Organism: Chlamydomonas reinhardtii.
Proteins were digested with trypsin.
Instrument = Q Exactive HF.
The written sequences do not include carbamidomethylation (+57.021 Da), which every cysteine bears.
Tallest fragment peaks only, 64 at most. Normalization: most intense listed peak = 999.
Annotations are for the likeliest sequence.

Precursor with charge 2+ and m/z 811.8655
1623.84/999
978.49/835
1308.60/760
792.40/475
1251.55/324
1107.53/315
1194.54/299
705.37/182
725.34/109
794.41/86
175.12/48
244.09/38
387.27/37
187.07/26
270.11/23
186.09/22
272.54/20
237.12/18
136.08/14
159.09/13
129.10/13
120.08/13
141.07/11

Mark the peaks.
- y1, 175.12
- y3, 387.27
- y6, 705.37
- y7, 792.40
- y8, 978.49
- y9, 1107.53
- y10, 1194.54
- y12, 1308.60
- b3, 186.09
- internal GE, 187.07
- internal GGE, 244.09
- imm. W, 159.09

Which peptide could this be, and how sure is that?
AGGEGGSEWSCASVLR [99%]